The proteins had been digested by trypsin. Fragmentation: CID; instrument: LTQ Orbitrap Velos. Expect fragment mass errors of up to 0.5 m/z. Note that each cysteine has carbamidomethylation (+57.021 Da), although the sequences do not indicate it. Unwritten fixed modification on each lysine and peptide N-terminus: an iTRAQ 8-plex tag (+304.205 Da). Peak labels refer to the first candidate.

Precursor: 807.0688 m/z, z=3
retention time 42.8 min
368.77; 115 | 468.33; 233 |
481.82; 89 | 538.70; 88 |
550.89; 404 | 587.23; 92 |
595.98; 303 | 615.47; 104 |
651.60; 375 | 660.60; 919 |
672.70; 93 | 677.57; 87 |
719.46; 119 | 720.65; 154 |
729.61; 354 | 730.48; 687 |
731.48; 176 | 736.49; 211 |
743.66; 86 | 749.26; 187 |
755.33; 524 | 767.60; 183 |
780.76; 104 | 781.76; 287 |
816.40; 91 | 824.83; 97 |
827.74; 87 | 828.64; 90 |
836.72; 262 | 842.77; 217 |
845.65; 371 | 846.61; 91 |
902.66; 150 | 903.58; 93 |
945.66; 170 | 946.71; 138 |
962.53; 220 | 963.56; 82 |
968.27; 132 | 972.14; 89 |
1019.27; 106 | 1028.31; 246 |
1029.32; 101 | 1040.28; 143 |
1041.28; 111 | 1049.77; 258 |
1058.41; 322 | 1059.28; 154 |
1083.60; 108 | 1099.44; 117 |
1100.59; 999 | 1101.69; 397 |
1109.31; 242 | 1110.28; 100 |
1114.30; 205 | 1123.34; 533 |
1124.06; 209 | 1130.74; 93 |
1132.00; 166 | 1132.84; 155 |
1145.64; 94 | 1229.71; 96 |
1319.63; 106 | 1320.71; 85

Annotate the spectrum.
y5 736.49, y5^2 368.77, y7 962.53, y7^2 481.82, y9^2 595.98, y10 1319.63, y10^2 660.60, y12^2 767.60, y13^2 845.65, b1 468.33, b3 730.48, b6 1100.59, b6^2 550.89, b7 1229.71, b8^2 672.70, b9^2 729.61, b11^2 842.77, b14^2 1058.41, b15^2 1123.34, y5-17 719.46, b6-17 1083.60, b2 or b7^2 615.47, y15^3 or y10-18^2 651.60, b3 13C 731.48, y7 13C 963.56, b6 13C 1101.69, y10 13C 1320.71

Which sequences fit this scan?
YFDRVDENNPEYLRER
Reliability: 99%

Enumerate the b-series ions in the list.
b1, b3, b6, b7, b8, b9, b11, b14 and b15.